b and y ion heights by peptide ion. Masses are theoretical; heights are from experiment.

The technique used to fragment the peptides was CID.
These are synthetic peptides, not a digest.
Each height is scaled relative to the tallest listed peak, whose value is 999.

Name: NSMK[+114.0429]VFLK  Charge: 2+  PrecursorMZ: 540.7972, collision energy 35
#1 966.544 50 y7+
#2 934.482 290 b7+
#3 879.512 430 y6+
#4 821.397 130 b6+
#5 748.472 609 y5+
#6 674.329 140 b5+
#7 575.261 160 b4+
#8 506.334 519 y4+
#9 483.776 999 y7++
#10 467.744 20 b7++
#11 440.260 270 y6++
#12 411.202 30 b6++
#13 407.265 350 y3+
#14 374.739 40 y5++
#15 333.123 130 b3+
#16 288.134 50 b4++
#17 260.197 150 y2+
#18 202.082 120 b2+

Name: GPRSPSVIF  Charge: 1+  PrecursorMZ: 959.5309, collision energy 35
#1 902.509 70 y8+
#2 805.457 470 y7+
#3 794.452 999 b8+
#4 681.368 300 b7+
#5 649.356 50 y6+
#6 582.299 50 b6+
#7 562.324 70 y5+
#8 495.267 20 b5+
#9 465.271 10 y4+
#10 398.215 220 b4+
#11 311.183 190 b3+

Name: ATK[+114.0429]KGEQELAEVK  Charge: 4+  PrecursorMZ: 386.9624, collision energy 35
#1 688.388 10 y6+
#2 650.331 10 b11++
#3 585.809 50 b10++
#4 559.345 170 y5+
#5 550.291 190 b9++
#6 543.325 10 b4+
#7 493.749 999 b8++
#8 473.248 10 y8++
#9 458.253 60 y11+++
#10 446.261 909 y4+
#11 433.889 20 b11+++
#12 429.227 110 b7++
#13 415.230 20 b3+
#14 377.540 10 y10+++
#15 375.224 220 y3+
#16 367.196 390 b9+++
#17 365.198 20 b6++
#18 329.502 440 b8+++
#19 286.487 30 b7+++
#20 280.176 90 y5++
#21 246.181 90 y2+
#22 223.634 80 y4++
#23 200.787 20 b5+++
#24 173.092 20 b2+
#25 147.113 10 y1+

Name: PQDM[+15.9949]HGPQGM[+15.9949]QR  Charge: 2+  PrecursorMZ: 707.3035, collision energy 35
#1 1239.488 91 b11+
#2 1188.488 91 y10+
#3 1073.462 242 y9+
#4 964.394 61 b9+
#5 926.426 242 y8+
#6 907.373 151 b8+
#7 789.367 999 y7+
#8 732.346 424 y6+
#9 682.261 303 b6+
#10 658.777 272 y11++
#11 635.293 182 y5+
#12 625.240 696 b5+
#13 620.248 30 b11++
#14 594.748 424 y10++
#15 537.234 394 y9++
#16 507.234 272 y4+
#17 488.181 182 b4+
#18 463.717 61 y8++
#19 341.634 30 b6++
#20 341.146 303 b3+
#21 303.178 30 y2+
#22 226.119 61 b2+

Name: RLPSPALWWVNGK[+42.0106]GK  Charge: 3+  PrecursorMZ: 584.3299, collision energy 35
#1 1107.610 30 b9+
#2 1016.531 90 y8+
#3 921.531 200 b8+
#4 830.452 320 y7+
#5 802.938 120 b14++
#6 774.428 500 b13++
#7 735.451 290 b7+
#8 689.375 70 b12++
#9 660.864 370 b11++
#10 644.373 509 y6+
#11 622.367 90 b6+
#12 603.843 659 b10++
#13 565.311 150 y9++
#14 554.309 999 b9++
#15 551.330 20 b5+
#16 545.304 450 y5+
#17 508.769 310 y8++
#18 461.269 609 b8++
#19 454.277 20 b4+
#20 431.261 230 y4+
#21 415.730 180 y7++
#22 374.240 30 y3+
#23 368.229 80 b7++
#24 322.690 30 y6++
#25 204.134 70 y2+